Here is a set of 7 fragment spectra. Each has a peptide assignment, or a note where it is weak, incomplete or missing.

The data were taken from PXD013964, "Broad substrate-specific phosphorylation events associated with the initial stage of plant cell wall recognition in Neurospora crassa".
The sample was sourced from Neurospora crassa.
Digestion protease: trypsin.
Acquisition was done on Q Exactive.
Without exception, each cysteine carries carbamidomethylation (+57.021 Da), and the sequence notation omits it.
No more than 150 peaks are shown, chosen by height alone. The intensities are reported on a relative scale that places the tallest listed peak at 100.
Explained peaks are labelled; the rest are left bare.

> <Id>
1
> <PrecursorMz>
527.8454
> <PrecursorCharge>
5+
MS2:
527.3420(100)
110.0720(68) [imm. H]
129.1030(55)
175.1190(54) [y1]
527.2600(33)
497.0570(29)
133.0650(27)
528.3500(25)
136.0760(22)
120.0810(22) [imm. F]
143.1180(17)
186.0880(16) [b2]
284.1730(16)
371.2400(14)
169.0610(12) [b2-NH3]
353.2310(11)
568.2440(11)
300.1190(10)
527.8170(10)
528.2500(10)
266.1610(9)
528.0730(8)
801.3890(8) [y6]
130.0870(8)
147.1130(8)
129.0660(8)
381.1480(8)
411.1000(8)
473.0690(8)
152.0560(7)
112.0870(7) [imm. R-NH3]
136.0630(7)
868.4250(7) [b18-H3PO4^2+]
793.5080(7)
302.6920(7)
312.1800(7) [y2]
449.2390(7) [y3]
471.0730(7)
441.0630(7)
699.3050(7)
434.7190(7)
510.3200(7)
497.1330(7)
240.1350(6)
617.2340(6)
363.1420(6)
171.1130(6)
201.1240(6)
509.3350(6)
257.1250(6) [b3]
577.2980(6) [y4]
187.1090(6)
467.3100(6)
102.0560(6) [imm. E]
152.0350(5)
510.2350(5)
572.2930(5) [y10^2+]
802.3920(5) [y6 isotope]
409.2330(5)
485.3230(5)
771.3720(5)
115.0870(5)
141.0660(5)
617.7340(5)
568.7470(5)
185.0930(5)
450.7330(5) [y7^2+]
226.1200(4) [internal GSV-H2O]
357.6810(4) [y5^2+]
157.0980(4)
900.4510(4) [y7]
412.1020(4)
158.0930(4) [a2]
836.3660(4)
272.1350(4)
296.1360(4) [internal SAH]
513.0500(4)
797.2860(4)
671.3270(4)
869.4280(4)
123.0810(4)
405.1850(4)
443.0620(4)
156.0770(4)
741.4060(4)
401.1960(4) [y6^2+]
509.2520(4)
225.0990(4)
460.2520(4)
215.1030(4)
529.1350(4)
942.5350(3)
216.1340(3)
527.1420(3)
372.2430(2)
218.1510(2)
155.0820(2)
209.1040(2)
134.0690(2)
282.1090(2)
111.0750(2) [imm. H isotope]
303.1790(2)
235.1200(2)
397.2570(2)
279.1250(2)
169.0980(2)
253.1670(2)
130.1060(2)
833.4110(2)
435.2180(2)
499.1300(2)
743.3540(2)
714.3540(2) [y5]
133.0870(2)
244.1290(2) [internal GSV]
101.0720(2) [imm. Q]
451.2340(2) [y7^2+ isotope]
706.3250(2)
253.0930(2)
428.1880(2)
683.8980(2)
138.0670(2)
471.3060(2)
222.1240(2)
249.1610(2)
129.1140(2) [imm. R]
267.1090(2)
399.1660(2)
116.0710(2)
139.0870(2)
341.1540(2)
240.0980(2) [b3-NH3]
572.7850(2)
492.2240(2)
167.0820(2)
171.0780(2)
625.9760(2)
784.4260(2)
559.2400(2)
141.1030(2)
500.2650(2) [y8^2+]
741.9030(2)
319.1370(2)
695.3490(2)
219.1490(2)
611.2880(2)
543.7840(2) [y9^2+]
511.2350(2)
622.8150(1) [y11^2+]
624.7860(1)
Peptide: GQAVFSAHEAQS[Phospho]PTGSVVSHQHHR picked at isotope +1
Match probability: 70%
Competing matches: GQAVFS[Phospho]AHEAQSPTGSVVSHQHHR picked at isotope +1 - 10%; GQAVFSAHEAQSPT[Phospho]GSVVSHQHHR picked at isotope +1 - 5%
The fragments leave the site open.

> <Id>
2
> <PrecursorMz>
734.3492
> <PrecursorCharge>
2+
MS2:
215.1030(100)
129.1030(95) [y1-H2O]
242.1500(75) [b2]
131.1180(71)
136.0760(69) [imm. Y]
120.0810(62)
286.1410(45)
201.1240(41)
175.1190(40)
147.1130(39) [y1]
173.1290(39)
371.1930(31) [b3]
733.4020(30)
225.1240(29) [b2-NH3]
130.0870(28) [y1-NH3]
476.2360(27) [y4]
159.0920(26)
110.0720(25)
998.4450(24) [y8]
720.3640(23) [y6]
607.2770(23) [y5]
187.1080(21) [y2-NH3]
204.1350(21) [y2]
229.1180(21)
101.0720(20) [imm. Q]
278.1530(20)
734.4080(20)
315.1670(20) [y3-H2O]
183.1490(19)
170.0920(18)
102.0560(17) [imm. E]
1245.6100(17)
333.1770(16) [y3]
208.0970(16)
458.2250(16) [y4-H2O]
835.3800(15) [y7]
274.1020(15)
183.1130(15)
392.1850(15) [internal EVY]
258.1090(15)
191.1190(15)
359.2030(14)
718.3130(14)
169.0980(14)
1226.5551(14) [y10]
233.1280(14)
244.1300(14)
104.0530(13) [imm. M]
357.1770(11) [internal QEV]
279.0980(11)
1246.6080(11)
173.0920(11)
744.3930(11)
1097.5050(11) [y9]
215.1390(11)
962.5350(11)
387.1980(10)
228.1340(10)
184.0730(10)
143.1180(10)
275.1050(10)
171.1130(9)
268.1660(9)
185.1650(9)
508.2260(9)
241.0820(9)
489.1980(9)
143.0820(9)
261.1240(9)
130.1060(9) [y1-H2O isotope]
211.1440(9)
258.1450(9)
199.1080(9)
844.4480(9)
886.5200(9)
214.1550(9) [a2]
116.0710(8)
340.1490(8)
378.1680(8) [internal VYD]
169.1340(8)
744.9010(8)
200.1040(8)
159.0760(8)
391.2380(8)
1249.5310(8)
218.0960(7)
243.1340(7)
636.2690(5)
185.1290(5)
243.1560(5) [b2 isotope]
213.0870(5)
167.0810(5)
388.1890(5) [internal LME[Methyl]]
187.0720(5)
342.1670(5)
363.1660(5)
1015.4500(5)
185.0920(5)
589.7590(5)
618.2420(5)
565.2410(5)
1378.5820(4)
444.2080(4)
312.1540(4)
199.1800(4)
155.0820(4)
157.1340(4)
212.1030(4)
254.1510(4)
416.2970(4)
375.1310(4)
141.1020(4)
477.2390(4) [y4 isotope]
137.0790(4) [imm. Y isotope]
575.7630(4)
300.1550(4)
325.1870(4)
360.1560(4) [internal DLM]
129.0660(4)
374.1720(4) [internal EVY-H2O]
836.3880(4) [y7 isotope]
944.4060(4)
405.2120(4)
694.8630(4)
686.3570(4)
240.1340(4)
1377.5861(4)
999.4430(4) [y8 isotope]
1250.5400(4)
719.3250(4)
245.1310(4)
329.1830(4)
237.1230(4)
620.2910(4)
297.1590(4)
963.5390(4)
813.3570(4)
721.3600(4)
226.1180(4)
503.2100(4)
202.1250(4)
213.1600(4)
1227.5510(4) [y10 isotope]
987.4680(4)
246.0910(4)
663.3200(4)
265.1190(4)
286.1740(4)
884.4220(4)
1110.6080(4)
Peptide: LQEVYDLME[Methyl]EGK
Match probability: 90%

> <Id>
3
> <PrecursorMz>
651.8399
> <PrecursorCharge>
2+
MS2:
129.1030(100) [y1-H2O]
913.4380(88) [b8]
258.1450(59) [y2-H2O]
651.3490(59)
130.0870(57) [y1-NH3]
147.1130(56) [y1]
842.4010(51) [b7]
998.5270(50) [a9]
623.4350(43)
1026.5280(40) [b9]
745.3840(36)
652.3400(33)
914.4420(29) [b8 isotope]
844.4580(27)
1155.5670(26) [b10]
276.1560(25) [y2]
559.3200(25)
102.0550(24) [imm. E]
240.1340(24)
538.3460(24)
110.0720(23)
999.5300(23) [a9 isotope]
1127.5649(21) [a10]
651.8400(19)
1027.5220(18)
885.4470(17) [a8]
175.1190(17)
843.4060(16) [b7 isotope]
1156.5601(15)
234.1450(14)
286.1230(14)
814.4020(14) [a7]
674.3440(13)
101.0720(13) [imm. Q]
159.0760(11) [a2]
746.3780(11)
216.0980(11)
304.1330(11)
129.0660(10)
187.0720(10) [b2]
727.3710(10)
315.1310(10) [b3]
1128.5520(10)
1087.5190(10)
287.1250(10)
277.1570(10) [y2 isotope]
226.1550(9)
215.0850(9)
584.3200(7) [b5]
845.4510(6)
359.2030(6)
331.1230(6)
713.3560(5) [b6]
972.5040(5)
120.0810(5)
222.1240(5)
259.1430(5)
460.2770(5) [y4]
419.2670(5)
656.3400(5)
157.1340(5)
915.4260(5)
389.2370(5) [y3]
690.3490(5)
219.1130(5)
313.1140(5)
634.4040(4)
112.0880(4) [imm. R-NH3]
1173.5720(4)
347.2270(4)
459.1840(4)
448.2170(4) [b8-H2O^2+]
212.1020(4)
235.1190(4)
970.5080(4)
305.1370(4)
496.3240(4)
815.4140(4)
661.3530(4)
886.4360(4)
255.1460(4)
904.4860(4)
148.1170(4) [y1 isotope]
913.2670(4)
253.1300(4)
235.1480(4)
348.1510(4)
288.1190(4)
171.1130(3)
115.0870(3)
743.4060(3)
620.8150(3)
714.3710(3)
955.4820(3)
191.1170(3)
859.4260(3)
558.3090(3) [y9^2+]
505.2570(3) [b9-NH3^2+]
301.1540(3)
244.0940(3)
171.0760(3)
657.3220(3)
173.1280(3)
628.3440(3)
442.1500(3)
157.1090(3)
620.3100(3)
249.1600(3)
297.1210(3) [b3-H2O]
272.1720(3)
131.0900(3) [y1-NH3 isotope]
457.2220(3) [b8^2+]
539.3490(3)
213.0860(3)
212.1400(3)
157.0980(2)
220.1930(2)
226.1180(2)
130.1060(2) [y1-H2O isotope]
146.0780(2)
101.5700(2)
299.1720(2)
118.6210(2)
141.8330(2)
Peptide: GEQLREEAIEK picked at isotope +1
Match probability: 99%

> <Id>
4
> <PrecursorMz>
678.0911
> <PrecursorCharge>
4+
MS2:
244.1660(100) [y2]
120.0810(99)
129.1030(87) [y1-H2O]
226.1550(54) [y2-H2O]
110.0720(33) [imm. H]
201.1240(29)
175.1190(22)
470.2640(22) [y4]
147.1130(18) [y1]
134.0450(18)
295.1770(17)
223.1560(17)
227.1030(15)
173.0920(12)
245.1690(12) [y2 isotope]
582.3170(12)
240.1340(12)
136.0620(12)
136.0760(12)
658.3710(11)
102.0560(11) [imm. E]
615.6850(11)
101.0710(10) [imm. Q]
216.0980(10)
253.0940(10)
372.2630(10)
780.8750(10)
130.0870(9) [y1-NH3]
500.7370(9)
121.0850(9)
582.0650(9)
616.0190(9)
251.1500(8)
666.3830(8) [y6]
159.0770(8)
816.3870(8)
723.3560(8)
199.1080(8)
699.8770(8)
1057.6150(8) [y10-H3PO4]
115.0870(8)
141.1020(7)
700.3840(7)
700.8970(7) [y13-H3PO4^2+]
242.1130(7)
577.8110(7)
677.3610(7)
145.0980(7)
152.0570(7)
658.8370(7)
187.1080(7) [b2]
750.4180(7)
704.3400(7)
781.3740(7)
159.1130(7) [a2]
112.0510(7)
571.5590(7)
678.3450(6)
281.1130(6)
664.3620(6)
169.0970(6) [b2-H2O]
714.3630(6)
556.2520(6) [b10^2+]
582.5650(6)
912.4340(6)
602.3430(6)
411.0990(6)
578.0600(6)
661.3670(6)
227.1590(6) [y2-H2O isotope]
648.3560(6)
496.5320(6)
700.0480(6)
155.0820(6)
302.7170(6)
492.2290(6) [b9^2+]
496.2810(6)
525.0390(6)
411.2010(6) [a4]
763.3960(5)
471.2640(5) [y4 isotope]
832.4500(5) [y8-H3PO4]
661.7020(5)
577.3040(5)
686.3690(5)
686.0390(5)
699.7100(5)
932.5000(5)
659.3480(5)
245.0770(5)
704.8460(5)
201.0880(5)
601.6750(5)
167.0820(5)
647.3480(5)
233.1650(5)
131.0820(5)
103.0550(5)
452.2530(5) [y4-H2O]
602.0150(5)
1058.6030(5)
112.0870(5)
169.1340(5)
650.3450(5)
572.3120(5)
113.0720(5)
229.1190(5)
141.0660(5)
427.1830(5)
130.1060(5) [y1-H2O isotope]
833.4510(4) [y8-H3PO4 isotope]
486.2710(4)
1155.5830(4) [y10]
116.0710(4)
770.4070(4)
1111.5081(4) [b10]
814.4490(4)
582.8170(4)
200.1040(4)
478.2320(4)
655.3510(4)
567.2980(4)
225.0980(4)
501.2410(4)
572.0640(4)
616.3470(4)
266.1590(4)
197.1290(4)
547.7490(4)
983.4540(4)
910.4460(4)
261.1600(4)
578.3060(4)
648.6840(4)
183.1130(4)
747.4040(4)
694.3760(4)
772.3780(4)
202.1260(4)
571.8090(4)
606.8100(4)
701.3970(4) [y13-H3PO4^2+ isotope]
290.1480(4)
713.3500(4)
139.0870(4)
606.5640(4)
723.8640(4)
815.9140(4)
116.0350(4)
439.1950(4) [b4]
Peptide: VSDHKEESAQVSQKPKPS[Phospho]PVPEPK picked at isotope +1
Match probability: 90%

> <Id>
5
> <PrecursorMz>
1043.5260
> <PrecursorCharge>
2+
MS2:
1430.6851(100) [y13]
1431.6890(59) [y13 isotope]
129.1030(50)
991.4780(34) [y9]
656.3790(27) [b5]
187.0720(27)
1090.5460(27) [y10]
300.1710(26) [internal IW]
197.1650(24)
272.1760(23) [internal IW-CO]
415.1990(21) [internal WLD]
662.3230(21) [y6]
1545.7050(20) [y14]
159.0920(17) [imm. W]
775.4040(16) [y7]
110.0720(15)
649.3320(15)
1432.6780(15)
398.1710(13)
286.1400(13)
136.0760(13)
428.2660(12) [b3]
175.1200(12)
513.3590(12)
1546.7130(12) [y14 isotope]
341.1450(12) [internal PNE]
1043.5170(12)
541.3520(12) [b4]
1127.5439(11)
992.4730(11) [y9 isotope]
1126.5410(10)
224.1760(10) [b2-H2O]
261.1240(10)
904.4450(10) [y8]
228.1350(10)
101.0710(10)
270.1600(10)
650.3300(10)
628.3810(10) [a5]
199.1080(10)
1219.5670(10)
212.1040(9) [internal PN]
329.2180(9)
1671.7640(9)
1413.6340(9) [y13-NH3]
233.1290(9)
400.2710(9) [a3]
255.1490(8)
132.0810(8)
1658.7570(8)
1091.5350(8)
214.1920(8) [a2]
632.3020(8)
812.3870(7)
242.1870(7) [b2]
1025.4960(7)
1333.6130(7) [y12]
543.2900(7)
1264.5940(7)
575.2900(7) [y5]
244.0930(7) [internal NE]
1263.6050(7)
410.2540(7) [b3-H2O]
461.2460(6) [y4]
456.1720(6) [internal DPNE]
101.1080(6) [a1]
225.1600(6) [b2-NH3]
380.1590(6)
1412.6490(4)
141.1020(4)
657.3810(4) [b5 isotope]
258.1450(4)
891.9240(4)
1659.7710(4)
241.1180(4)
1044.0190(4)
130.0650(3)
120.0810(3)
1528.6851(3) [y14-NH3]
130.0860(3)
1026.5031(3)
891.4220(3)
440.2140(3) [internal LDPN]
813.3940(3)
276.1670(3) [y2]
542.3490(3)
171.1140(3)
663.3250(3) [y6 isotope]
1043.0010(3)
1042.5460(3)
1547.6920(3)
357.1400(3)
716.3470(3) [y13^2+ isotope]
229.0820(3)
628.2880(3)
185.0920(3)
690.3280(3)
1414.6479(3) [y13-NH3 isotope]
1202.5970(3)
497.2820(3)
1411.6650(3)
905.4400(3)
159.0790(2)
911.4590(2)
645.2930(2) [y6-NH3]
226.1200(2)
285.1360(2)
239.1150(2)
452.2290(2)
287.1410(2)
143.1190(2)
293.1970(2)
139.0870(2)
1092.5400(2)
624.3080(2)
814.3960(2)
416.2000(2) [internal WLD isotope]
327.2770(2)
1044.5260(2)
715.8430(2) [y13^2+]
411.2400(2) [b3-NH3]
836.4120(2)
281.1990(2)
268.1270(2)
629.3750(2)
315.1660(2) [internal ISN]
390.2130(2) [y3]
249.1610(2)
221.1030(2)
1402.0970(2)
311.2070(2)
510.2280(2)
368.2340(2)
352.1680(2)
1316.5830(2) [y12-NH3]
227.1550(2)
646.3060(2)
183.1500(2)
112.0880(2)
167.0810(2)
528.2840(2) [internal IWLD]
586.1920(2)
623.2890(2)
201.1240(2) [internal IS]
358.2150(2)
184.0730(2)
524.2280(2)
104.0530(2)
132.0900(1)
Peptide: KIWLDPNEVSEISNANSR[Methyl]
Match probability: 75%

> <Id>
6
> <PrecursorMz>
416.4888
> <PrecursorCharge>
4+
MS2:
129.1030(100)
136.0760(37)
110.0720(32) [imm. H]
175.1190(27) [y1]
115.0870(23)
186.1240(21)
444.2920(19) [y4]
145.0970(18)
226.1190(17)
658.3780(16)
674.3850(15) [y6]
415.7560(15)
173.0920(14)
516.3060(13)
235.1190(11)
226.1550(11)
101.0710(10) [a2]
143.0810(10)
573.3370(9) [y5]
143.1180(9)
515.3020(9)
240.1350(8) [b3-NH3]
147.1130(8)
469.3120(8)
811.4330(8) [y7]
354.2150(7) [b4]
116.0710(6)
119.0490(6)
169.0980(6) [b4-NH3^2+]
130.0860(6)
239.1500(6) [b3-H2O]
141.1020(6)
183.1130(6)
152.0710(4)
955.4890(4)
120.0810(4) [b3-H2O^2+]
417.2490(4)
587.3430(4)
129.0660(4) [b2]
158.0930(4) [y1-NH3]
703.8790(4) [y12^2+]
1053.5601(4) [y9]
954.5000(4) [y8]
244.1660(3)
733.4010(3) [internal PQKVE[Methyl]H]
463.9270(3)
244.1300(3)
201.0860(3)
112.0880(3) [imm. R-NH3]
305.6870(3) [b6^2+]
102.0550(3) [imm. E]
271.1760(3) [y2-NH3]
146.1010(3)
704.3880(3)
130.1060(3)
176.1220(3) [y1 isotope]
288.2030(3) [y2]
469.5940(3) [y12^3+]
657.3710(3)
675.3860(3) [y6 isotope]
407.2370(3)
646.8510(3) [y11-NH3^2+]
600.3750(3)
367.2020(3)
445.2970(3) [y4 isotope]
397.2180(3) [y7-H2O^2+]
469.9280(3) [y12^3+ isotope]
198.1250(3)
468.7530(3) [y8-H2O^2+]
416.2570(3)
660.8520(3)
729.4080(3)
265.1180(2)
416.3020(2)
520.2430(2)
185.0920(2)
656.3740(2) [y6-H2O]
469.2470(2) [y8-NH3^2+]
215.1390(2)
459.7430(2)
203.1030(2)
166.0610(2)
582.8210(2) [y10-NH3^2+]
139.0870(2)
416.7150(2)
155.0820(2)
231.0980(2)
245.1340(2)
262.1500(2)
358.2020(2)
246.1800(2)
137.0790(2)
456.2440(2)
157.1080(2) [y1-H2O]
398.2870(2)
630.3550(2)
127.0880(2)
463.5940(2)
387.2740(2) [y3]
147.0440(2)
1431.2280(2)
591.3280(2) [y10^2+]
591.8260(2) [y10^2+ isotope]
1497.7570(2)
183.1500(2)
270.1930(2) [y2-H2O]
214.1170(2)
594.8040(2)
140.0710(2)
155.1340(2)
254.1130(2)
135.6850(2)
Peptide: AGKPQKVE[Methyl]HTEGVLR
Match probability: 90%

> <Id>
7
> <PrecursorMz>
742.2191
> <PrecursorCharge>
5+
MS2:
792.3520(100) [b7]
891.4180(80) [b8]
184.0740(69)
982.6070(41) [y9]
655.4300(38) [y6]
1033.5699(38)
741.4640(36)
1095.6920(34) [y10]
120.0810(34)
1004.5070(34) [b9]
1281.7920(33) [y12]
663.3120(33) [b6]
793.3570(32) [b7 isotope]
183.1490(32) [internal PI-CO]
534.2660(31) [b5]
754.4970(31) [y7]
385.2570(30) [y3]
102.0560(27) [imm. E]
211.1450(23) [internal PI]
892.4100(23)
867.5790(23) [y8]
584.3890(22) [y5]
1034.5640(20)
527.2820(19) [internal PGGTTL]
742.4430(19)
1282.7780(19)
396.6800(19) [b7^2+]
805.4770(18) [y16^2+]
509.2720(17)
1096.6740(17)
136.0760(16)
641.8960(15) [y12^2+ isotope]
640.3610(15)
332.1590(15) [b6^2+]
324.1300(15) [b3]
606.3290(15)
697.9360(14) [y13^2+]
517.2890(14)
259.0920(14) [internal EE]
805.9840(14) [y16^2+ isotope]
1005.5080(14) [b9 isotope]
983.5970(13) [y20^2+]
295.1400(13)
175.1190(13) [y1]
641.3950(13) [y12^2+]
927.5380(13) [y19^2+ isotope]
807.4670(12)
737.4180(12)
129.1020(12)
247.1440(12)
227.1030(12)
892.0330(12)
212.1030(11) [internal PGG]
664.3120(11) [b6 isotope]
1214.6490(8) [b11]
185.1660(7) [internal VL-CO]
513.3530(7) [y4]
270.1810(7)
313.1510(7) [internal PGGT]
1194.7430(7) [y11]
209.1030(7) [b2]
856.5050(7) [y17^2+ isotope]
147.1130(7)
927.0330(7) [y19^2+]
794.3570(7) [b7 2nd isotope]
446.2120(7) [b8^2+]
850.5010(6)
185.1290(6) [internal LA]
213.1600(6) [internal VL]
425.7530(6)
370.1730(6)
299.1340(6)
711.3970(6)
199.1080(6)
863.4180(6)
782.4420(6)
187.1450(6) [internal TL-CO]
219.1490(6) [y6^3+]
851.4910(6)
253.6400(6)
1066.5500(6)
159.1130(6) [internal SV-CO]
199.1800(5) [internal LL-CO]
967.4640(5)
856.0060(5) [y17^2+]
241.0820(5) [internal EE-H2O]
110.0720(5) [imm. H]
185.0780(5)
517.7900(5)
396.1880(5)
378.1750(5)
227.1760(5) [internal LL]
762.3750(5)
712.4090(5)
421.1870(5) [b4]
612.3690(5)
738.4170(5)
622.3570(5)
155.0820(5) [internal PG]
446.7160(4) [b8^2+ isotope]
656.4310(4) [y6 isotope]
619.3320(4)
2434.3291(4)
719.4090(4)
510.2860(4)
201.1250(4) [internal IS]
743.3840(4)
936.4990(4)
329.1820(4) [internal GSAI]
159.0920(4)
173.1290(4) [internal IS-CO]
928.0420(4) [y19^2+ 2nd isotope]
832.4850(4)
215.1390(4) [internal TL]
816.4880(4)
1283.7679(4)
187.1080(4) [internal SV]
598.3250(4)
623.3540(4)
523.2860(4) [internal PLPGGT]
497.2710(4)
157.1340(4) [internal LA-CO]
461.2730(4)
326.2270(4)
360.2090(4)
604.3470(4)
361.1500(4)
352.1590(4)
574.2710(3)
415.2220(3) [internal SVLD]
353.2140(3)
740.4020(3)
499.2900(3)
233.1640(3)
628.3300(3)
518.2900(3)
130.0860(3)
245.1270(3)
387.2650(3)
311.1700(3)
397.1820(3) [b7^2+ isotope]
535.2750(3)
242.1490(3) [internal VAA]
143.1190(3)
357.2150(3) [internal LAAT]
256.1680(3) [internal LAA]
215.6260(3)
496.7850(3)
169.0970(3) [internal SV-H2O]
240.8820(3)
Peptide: HADPIEEVLPLPGGTTLLAATGSAISVLDLVAAKPLR picked at isotope +1
Match probability: 99%